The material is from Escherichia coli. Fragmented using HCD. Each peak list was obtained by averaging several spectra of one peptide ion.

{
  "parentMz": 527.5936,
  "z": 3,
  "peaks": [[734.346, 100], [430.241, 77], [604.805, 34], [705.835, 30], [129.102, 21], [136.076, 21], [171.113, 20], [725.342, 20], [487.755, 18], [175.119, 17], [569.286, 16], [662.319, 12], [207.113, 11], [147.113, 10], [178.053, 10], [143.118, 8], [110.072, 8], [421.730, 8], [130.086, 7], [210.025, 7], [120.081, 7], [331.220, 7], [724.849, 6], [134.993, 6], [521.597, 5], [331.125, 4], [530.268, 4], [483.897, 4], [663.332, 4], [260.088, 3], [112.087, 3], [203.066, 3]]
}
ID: IGSDAYN[+0.9840]QALSERR [99%]
Formula: C65H105N21O25
Share of listed intensity explained: 79%
Cleavages seen: 9 of 13
Order not shown by the fragments: Q8-E12
Fragment matches:
734.35	y13++
430.24	y7++
604.81	y10++
705.84	y12++
136.08	Y immonium
171.11	b2
725.34	y13-H2O++
487.76	y8++
175.12	y1
569.29	y9++
662.32	y11++
143.12	a2
421.73	y7-NH3++
331.22	y2
331.13	internal-GSDA
530.27	y4-NH3
260.09	internal-GSD
112.09	R-NH3 immonium
203.07	internal-SD